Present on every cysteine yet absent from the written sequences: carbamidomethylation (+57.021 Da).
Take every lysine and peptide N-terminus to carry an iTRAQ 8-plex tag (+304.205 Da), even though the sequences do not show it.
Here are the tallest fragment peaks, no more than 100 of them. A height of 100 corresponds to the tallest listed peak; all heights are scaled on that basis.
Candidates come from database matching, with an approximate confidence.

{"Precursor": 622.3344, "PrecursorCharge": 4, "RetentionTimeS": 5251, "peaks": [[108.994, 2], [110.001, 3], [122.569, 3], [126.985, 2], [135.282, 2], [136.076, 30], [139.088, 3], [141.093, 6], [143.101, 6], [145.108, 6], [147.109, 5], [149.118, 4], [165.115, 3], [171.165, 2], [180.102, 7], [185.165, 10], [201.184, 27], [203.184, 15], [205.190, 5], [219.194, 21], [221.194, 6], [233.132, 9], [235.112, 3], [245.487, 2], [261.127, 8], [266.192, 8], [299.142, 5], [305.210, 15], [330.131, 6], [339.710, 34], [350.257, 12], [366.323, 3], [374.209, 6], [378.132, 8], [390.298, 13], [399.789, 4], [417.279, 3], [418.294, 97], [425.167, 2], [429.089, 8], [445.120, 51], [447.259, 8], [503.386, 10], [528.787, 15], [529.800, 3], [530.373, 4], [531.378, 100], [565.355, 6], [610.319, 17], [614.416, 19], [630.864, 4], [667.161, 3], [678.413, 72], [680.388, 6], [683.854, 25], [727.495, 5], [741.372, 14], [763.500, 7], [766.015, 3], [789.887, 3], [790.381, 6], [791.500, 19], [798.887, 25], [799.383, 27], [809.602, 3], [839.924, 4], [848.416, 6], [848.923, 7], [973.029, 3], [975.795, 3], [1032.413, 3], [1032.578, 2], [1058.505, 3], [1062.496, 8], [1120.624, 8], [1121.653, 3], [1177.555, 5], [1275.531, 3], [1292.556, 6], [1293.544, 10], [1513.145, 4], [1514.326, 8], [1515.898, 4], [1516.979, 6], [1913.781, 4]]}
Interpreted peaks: y3 +GGK 565.355 | y4 +D 680.388 | y6^2 +GR 447.259 | y7^2 +Y 528.787 | y8^2 +Y 610.319 | y9^2 +F 683.854 | y10^2 +D 741.372 | y11^2 +D 798.887 | y12^2 +V 848.416 | b1 +L 418.294 | b2 +I 531.378 | b3 +M(+15.99) 678.413 | b4 +L 791.500 | b7 +VDD 1120.624 | y11-18^2 789.887 | y11-17^2 790.381 | b3-64 614.416 | b4-64 727.495 | a1 390.298 | a2 503.386 | a4 763.500 | internal-IM(+15.99)-28 233.132 | internal-IM(+15.99) 261.127 | internal-VDD 330.131 | internal-IM(+15.99)L 374.209 | internal-DDF 378.132 | immonium Y 136.076 | intact tag 305.210 | y11^2 M+1 799.383 | y12^2 M+1 848.923
What it could be:
- LIM(+15.99)LVDDFYYGRDGGK (secure, 99%)
Precursor error: -2.1 ppm
Matched intensity: 62%
Residues the ladder does not order: G11-R12, G14-K16

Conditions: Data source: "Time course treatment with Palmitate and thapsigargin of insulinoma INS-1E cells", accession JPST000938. The sample is from Rattus rattus. The sample: material: INS-1E insulinoma cells; strain: INS-1E. Protease for the digest: trypsin. Fragmentation by HCD; spectra measured on LTQ Orbitrap Velos.